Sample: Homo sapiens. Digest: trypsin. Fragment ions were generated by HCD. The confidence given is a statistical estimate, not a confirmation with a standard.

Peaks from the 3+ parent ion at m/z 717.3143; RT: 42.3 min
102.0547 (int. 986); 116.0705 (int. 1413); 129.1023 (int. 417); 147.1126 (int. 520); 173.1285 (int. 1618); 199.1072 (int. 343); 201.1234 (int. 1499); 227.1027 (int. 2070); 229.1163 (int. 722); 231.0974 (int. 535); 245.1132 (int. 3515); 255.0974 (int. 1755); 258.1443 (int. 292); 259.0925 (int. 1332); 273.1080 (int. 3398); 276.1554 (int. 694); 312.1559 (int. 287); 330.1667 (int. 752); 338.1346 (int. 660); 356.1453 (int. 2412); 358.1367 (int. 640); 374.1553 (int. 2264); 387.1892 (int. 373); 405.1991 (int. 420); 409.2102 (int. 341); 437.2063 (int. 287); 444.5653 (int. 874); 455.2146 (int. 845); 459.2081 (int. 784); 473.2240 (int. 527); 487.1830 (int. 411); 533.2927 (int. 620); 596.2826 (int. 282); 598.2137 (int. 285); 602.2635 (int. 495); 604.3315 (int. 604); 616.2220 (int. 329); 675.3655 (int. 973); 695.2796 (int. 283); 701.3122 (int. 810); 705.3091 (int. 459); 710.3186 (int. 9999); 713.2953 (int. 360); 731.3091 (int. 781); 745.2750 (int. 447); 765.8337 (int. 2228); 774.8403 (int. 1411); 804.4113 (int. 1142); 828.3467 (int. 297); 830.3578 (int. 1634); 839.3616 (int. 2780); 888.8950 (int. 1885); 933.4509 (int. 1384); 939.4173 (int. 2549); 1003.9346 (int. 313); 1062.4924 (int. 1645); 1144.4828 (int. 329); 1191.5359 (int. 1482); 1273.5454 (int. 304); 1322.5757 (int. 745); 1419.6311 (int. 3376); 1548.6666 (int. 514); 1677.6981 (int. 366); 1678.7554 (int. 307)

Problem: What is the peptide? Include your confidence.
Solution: [+42.0106]-TETVEEPMEEEEAAKEEK
Confidence: 0.99

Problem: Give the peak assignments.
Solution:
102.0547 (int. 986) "imm. E"; 116.0705 (int. 1413) "a1"; 129.1023 (int. 417) "y1-H2O"; 147.1126 (int. 520) "y1"; 173.1285 (int. 1618) "TV-CO internal"; 199.1072 (int. 343) "EP-CO internal"; 201.1234 (int. 1499) "TV internal"; 227.1027 (int. 2070) "EP internal"; 229.1163 (int. 722) "VE internal"; 231.0974 (int. 535) "ET internal"; 245.1132 (int. 3515) "a2"; 255.0974 (int. 1755) "b2-H2O"; 258.1443 (int. 292) "y2-H2O"; 259.0925 (int. 1332) "EE internal"; 273.1080 (int. 3398) "b2"; 276.1554 (int. 694) "y2"; 312.1559 (int. 287) "ETV-H2O internal"; 330.1667 (int. 752) "ETV internal"; 338.1346 (int. 660) "none"; 356.1453 (int. 2412) "b3-H2O"; 358.1367 (int. 640) "none"; 374.1553 (int. 2264) "b3"; 387.1892 (int. 373) "y3-H2O"; 405.1991 (int. 420) "y3"; 409.2102 (int. 341) "none"; 437.2063 (int. 287) "none"; 444.5653 (int. 874) "none"; 455.2146 (int. 845) "b4-H2O"; 459.2081 (int. 784) "ETVE internal"; 473.2240 (int. 527) "b4"; 487.1830 (int. 411) "EEPM internal"; 533.2927 (int. 620) "y4"; 596.2826 (int. 282) "none"; 598.2137 (int. 285) "none"; 602.2635 (int. 495) "b5"; 604.3315 (int. 604) "y5"; 616.2220 (int. 329) "none"; 675.3655 (int. 973) "y6"; 695.2796 (int. 283) "none"; 701.3122 (int. 810) "y12-H2O(2+)"; 705.3091 (int. 459) "none"; 710.3186 (int. 9999) "y12(2+)"; 713.2953 (int. 360) "b6-H2O"; 731.3091 (int. 781) "b6"; 745.2750 (int. 447) "PMEEEE internal"; 765.8337 (int. 2228) "y13-H2O(2+)"; 774.8403 (int. 1411) "y13(2+)"; 804.4113 (int. 1142) "y7"; 828.3467 (int. 297) "none"; 830.3578 (int. 1634) "y14-H2O(2+)"; 839.3616 (int. 2780) "y14(2+)"; 888.8950 (int. 1885) "y15(2+)"; 933.4509 (int. 1384) "y8"; 939.4173 (int. 2549) "y16(2+)"; 1003.9346 (int. 313) "y17(2+)"; 1062.4924 (int. 1645) "y9"; 1144.4828 (int. 329) "none"; 1191.5359 (int. 1482) "y10"; 1273.5454 (int. 304) "none"; 1322.5757 (int. 745) "y11"; 1419.6311 (int. 3376) "y12"; 1548.6666 (int. 514) "y13"; 1677.6981 (int. 366) "none"; 1678.7554 (int. 307) "none"

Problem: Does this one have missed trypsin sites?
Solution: 1, after K15.

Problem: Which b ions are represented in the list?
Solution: b2, b3, b4, b5 and b6.

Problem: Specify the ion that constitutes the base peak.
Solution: Assignment for m/z 710.3186: y12(2+), i.e. the last 12 residues (PMEEEEAAKEEK), charge 2+.

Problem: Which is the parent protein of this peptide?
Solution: Endoplasmin (HSP90B1, P14625), residues 286 to 303.